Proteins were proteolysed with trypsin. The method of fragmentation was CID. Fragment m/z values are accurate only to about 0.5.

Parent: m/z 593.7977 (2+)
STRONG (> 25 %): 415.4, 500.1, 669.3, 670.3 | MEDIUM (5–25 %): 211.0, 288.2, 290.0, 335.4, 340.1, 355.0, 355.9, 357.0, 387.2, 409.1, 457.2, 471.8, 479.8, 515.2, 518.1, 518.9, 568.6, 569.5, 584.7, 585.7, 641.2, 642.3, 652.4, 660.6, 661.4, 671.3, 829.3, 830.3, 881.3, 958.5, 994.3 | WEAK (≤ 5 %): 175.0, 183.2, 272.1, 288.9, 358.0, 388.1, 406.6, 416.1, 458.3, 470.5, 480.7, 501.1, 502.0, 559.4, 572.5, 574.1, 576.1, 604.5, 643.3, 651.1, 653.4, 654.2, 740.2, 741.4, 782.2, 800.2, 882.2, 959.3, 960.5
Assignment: EVEC(+57.02)PGQVLR
Reliability: very high, 99%
Next best: none found
Theoretical neutral mass: 1185.5812 Da
Mass error: -0.3 ppm
Intensity explained: 62%
Backbone bonds with an ion: 7 of 9
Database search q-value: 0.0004
Ion assignments: 175.0 y1, 288.2 y2, 387.2 y3, 515.2 y4, 669.3 y6, 335.4 y6++, 829.3 y7, 415.4 y7++, 958.5 y8, 479.8 y8++, 518.1 b4, 800.2 b7, 652.4 y6-NH3, 211.0 b2-H2O, 340.1 b3-H2O, 500.1 b4-H2O, 654.2 b6-H2O, 782.2 b7-H2O, 881.3 b8-H2O, 584.7 p-H2O++, 388.1 y3 iso1, 501.1 b4-H2O iso1, 653.4 y6-NH3 iso1, 670.3 y6 iso1, 830.3 y7 iso1, 959.3 y8 iso1